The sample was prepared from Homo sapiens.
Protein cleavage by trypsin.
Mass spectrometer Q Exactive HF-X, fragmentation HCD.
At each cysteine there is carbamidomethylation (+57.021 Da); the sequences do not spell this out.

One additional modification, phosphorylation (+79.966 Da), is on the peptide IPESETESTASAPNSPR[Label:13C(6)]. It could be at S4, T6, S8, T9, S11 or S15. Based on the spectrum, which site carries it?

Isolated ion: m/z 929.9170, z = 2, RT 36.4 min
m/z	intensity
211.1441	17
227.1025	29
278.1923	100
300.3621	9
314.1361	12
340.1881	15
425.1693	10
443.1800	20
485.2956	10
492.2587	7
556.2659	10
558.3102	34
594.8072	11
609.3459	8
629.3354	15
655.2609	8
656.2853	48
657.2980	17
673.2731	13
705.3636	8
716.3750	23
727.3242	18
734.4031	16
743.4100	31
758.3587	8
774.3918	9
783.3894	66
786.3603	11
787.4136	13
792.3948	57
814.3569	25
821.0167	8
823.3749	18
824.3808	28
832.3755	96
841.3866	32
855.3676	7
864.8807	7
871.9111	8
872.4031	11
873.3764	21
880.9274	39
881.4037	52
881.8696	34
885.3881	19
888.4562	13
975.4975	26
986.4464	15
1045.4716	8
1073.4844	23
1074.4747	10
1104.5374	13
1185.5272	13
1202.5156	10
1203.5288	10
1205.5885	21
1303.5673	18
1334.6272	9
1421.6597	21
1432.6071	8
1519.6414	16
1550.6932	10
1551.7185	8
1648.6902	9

The location is S15: IPESETESTASAPNS[Phospho]PR[Label:13C(6)]. S15 accounts for y5 at 656.2853, y6 at 727.3242 and b12 at 1203.5288, which S11 cannot do. The signal assigned to y5 at 656.2853, y7 at 814.3569 and y8 at 885.3881 is compatible with S15 and not with T9. y5 at 656.2853, y7 at 814.3569 and y8 at 885.3881 can be explained by S15 but not by S8.

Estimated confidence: 99%
Ion assignments:
211.1441,b2
227.1025,internal PE
278.1923,y2
314.1361,internal PES
340.1881,b3
443.1800,internal PESE
556.2659,b5
558.3102,y5-H3PO4
656.2853,y5
673.2731,internal PESETE
716.3750,y7-H3PO4
727.3242,y6
758.3587,a7
786.3603,b7
787.4136,y8-H3PO4
814.3569,y7
824.3808,y16-H3PO4(2+)
855.3676,b8-H2O
873.3764,b8
880.9274,prec-H3PO4(2+)
885.3881,y8
888.4562,y9-H3PO4
975.4975,y10-H3PO4
986.4464,y9
1045.4716,b10
1073.4844,y10
1104.5374,y11-H3PO4
1185.5272,b12-H2O
1202.5156,y11
1203.5288,b12
1205.5885,y12-H3PO4
1303.5673,y12
1334.6272,y13-H3PO4
1421.6597,y14-H3PO4
1432.6071,y13
1519.6414,y14
1550.6932,y15-H3PO4
1648.6902,y15